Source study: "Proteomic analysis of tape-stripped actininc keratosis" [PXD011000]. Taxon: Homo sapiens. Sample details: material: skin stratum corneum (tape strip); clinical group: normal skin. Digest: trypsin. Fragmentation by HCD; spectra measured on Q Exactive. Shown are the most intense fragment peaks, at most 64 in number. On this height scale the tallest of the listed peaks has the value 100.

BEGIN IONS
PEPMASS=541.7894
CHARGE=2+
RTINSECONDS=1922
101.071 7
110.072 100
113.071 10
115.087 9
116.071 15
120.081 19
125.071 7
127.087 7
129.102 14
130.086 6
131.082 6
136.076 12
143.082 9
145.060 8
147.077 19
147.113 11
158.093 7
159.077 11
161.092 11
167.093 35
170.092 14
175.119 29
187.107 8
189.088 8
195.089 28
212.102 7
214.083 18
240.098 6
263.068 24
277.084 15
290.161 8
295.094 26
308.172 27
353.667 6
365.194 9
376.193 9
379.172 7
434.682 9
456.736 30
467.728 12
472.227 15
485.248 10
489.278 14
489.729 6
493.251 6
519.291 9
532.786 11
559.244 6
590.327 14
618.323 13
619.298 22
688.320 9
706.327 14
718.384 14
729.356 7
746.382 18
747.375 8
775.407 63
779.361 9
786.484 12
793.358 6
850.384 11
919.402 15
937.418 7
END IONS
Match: IGHGQASSAVR (99%)
Calculated mass: 1081.5629 Da; Precursor error: +1.3 ppm; Matched intensity: 36%; Backbone bonds with an ion: 7 of 10; Protein: Filaggrin (FLG, P20930); Measured neutral mass: 1081.564 Da; Specificity: one end was not made by the enzyme
Fragment matches: [(110.072, "immonium H"), (775.407, "y8"), (456.736, "y9^2"), (175.119, "y1"), (308.172, "b3"), (590.327, "y6"), (718.384, "y7"), (532.786, "prec-18^2"), (485.248, "y10^2"), (365.194, "b4"), (519.291, "y5"), (290.161, "b3-18"), (158.093, "y1-17"), (101.071, "immonium Q"), (493.251, "b5")]